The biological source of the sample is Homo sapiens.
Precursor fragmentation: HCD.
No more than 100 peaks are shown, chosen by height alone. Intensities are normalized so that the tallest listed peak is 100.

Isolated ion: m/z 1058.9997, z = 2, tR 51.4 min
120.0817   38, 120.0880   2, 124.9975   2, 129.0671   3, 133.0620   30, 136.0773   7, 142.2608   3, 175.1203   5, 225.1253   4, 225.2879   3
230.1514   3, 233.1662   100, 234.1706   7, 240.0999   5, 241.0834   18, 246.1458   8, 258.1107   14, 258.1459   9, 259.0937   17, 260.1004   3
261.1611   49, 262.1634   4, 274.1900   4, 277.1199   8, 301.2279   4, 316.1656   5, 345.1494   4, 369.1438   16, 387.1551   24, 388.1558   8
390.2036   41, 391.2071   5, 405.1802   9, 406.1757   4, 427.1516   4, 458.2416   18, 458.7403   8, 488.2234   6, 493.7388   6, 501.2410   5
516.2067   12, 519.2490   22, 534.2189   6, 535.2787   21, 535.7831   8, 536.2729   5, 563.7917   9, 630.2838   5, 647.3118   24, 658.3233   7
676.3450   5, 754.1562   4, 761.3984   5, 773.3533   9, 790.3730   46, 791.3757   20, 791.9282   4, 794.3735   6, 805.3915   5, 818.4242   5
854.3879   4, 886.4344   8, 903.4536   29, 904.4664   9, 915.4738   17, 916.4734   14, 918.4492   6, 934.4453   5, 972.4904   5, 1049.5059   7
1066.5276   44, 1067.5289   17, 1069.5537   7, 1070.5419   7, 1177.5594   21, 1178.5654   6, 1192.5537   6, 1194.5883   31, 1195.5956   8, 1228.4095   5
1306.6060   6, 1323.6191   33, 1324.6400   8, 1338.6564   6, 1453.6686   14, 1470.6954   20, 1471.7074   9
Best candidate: FIEEQFEQYLRDESGLN (fairly confident)
Mods: none; Chemical formula: C94H137N23O33; Error: +4.7 ppm; Backbone bonds with an ion: 11 of 16; Species: Homo sapiens; Observed mass: 2115.985 Da
Peaks accounted for: 233.17 = a(2) | 261.16 = b(2) | 790.37 = y(7) | 1066.53 = y(9) | 390.20 = b(3) | 120.08 = imm. F | 1323.62 = y(11) | 1194.59 = y(10) | 133.06 = y(1) | 903.45 = y(8) | 647.31 = b(5) | 387.16 = internal EEQ | 519.25 = b(4) | 1177.56 = y(10)-NH3 | 1470.70 = y(12) | 791.38 = y(7) M+1 | 241.08 = internal EE-H2O | 1067.53 = y(9) M+1 | 259.09 = internal EE | 369.14 = internal EEQ-H2O | 1453.67 = y(12)-NH3 | 258.11 = internal EQ | 258.15 = internal SGL | 773.35 = y(7)-NH3 | 405.18 = internal EQF | 1471.71 = y(12) M+1 | 246.15 = y(2) | 886.43 = y(8)-NH3 | 1195.60 = y(10) M+1 | 277.12 = internal FE | 388.16 = internal EEQ M+1 | 234.17 = a(2) M+1 | 1049.51 = y(9)-NH3 | 136.08 = imm. Y | 1306.61 = y(11)-NH3 | 534.22 = internal EEQF | 1178.57 = y(10)-NH3 M+1 | 794.37 = b(6) | 240.10 = internal EQ-H2O | 630.28 = b(5)-NH3 | 391.21 = b(3) M+1 | 501.24 = b(4)-H2O | 262.16 = b(2) M+1